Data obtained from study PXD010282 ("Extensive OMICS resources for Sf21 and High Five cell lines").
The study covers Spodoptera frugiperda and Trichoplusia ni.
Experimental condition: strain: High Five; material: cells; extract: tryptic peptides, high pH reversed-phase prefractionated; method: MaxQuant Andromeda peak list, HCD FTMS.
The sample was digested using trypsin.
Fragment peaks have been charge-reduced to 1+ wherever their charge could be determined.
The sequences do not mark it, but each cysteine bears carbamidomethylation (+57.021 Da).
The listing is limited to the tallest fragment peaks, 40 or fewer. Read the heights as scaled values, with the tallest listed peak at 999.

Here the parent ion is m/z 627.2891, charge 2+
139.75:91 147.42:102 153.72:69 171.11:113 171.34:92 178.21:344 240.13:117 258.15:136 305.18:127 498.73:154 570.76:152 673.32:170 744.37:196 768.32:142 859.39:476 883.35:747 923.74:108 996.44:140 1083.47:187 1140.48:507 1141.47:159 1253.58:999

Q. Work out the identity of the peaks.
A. 305.18 (y3+ +TGK), 768.32 (y7+), 883.35 (y8+ +D), 996.44 (y9+ +L), 1083.47 (y10+ +S), 1140.48 (y11+ +G), 171.11 (b2+ +IG), 258.15 (b3+ +S), 240.13 (b3-H2O+)

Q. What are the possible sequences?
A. IGSLDCSTDTGK
Est. probability: 99%
Could also be: none close

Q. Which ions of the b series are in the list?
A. b2 and b3.

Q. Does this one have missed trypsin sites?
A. Zero.